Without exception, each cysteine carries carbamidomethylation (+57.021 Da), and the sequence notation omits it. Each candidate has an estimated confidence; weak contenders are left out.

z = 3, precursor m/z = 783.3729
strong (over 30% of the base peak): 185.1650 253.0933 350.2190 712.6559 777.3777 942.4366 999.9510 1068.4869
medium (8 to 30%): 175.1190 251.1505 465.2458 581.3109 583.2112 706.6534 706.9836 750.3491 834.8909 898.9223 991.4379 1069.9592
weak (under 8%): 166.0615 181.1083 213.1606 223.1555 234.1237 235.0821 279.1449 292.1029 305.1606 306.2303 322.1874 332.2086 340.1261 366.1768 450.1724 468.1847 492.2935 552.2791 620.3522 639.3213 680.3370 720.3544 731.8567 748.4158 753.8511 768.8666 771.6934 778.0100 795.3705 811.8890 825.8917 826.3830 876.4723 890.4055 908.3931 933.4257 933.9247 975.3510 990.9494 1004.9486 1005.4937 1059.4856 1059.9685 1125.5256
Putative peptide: VIHDSQN[Deamidated]NYDREQQQGLFR (almost certain)
Mods: deamidation on N7
Theoretical neutral mass: 2347.0941 Da
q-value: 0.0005
Protein: Vitellogenin (VG, Q27309)
Taxon: Bombyx mori
Fragment ions:
- y(17)+++, 712.6559
- y(16)++, 999.9510
- y(12)++, 777.3777
- y(15)++, 942.4366
- internal HD, 253.0933
- a(2)+, 185.1650
- y(17)++, 1068.4869
- b(3)+, 350.2190
- y(13)++, 834.8909
- y(9)++, 581.3109
- y(1)+, 175.1190
- y(14)++, 898.9223
- y(16)-NH3++, 991.4379
- internal IH, 251.1505
- b(4)+, 465.2458
- y(18)+++, 750.3491
- b(3)-H2O+, 332.2086
- y(17)-NH3++, 1059.9685
- y(15)-NH3++, 933.9247
- b(2)+, 213.1606
- y(13)-NH3++, 826.3830
- internal HDS, 340.1261
- y(16)-H2O++, 990.9494
- y(11)++, 720.3544
- internal HDSQ, 468.1847
- y(2)-NH3+, 305.1606
- y(4)+, 492.2935
- y(7)+, 876.4723
- internal IHD, 366.1768
- y(14)-NH3++, 890.4055
- y(15)-H2O++, 933.4257
- y(12)-NH3++, 768.8666
- y(6)+, 748.4158
- internal IH-CO, 223.1555
- y(13)-H2O++, 825.8917
- y(2)+, 322.1874
- b(7)+, 795.3705
- b(5)+, 552.2791
- y(5)+, 620.3522
- b(6)+, 680.3370

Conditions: Species: Bombyx mori. Digestion: trypsin. Instrument and fragmentation method: Orbitrap Exploris 480, HCD.